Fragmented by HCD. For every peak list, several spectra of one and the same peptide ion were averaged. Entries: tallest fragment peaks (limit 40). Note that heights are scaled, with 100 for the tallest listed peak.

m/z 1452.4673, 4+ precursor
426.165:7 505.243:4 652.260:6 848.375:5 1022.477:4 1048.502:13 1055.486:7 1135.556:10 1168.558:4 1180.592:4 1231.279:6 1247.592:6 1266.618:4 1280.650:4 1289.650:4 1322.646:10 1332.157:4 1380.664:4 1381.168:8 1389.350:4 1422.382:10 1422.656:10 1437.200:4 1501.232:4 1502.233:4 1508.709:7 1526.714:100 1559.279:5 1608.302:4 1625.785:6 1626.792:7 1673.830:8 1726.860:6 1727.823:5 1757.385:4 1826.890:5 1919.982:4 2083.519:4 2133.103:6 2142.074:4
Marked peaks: 505.243 (y4) | 1055.486 (y9) | 1168.558 (y10 +L) | 1526.714 (y14) | 1625.785 (y15 +V) | 1726.860 (y16 +T) | 426.165 (b3 +DYF) | 652.260 (b5 +PE) | 848.375 (b7 +PV) | 1048.502 (b9 +TV) | 1135.556 (b10 +S) | 1380.664 (b26 2+) | 1437.200 (b27 2+ +L) | 1501.232 (b28 2+ +Q) | 1508.709 (y14-H2O) | 1919.982 (y37-NH3 2+) | 1322.646 (b25-NH3 2+) | 1608.302 (b31-NH3 2+) | 1381.168 (b26 2+ iso1) | 1626.792 (y15 iso1)
Top hit: DYFPEPVTVSWNSGALTSGVHTFPAVLQSSGLYSLSSVVTVPSSSLGTQTYIC(+57.02)NV [0.90]
Molecular formula: C261H397N63O85S; Calculated monoisotopic mass: 5805.8400 Da; Explained intensity: 68%; Bonds covered: 14 of 54; Residues whose order the peaks leave open: D1-F3, P4-E5, P6-V7, T8-V9, W11-V26, S29-V39, P42-S45, G47-Y51, I52-V55